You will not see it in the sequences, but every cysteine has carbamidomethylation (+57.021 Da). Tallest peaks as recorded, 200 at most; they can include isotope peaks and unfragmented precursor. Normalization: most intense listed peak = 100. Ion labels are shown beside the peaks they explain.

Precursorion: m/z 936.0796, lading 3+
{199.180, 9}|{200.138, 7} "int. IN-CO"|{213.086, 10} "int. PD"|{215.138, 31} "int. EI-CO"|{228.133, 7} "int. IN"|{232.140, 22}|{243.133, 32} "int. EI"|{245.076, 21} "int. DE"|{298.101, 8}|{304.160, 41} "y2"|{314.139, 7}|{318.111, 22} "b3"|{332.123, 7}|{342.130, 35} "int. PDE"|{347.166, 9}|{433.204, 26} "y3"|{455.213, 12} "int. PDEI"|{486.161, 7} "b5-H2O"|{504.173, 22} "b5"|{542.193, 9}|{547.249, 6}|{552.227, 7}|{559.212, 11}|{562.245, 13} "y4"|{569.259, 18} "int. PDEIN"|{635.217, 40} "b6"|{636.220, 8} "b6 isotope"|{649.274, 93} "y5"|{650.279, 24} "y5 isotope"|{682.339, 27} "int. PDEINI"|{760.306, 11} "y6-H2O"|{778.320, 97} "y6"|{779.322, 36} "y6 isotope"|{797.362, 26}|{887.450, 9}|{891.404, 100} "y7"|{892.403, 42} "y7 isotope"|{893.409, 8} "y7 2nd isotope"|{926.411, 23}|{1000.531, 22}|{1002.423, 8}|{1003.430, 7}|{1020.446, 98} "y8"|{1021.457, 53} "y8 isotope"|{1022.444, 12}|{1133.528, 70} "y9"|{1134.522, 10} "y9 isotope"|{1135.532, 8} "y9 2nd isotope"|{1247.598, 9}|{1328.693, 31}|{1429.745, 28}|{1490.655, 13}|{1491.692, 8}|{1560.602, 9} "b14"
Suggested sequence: GMEADMPDEINIDELLELESEEER (0.99)
Modified residues: none
Elemental formula: C115H184N28O49S2
Monoisotopic mass: 2805.2208 Da
Cleavages seen: 12 of 23
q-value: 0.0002
Precursor neutral mass: 2805.217 Da
Residues whose order the peaks leave open: G1-E3, A4-D5, P7-E14, E23-R24

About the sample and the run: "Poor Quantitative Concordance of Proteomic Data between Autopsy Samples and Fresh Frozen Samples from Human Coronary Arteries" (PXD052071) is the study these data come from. The sample was prepared from Homo sapiens. Conditions of this sample: material: left anterior descending coronary artery, proximal segment. For digestion, trypsin was used. The instrument in this experiment was Q Exactive HF; ions were fragmented by HCD.